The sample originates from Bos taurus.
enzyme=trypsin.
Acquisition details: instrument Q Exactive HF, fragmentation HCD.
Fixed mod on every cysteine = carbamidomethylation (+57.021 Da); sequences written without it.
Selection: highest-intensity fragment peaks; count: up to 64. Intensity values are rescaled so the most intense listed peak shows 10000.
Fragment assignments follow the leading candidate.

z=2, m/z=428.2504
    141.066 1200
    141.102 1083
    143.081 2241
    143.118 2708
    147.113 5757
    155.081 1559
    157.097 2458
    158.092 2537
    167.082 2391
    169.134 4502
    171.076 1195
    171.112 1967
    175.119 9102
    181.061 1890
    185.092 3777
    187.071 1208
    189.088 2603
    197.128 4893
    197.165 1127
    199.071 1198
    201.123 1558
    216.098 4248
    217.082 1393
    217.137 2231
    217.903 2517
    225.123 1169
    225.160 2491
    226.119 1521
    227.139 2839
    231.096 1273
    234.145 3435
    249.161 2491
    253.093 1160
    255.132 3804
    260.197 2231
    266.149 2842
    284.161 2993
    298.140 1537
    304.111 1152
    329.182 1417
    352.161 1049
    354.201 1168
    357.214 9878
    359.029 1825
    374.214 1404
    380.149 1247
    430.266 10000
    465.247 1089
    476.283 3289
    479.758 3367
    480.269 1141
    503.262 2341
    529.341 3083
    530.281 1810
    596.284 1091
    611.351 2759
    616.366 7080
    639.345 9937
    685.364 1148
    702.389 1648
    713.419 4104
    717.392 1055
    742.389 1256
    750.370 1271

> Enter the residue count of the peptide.
9 amino acid residues.

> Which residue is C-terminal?
Lysine (K).

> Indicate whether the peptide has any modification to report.
No modifications to list.

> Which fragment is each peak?
- y1+ +K, 147.11
- y2+ +S, 234.15
- y4+ +PV, 430.27
- y6+ +SV, 616.37
- y7+ +P, 713.42
- y7++, 357.21
- b2+ +AA, 143.08
- PSV-H2O internal, 266.15
- PSV internal, 284.16

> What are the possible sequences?
  AAPSVPVSK (99%)